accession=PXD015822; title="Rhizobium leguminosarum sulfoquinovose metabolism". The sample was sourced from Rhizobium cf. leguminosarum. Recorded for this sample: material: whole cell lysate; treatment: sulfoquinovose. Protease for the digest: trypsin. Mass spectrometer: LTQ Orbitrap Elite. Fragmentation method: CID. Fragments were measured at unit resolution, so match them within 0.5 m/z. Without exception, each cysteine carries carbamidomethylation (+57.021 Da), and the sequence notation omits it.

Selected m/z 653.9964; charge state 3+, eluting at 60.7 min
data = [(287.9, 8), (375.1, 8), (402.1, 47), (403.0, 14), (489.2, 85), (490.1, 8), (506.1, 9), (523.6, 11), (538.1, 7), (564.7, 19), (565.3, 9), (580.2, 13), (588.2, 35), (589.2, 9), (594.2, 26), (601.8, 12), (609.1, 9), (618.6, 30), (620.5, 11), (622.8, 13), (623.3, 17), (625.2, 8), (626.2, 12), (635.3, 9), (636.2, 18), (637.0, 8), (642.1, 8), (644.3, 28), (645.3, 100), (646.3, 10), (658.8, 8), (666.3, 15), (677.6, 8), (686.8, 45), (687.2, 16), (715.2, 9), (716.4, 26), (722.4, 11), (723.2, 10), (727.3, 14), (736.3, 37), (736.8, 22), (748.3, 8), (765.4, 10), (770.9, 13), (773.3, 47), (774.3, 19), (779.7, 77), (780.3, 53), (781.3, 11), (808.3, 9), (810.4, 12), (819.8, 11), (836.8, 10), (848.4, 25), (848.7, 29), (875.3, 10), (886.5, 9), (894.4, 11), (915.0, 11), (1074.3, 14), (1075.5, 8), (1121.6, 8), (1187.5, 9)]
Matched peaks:
287.9	y(2)
375.1	a(4)
402.1	y(4)
489.2	y(5)
490.1	y(5) M+1
538.1	b(10) 2+
564.7	y(12) 2+
588.2	y(6)
594.2	b(11) 2+
622.8	b(12) 2+
645.3	y(7)
646.3	y(7) M+1
686.8	b(14) 2+ or y(14) 2+
716.4	y(8)
727.3	b(15)-H2O 2+
736.3	b(15) 2+
773.3	y(9)
774.3	y(9) M+1
780.3	b(16) 2+
808.3	b(17) 2+
836.8	b(18) 2+
886.5	y(10) or y(18) 2+
915.0	y(19) 2+
1074.3	b(10)
1075.5	b(10) M+1
1187.5	b(11)
Assignment: MGDVADDKEILGAGVSGGLR (99%)
Modifications: none
Theoretical neutral mass: 1958.9731 Da
Mass error: -2.9 ppm
Share of listed intensity explained: 55%
Backbone bonds with an ion: 11 of 19
Residues whose order the peaks leave open: G2-K8, E9-I10, L19-R20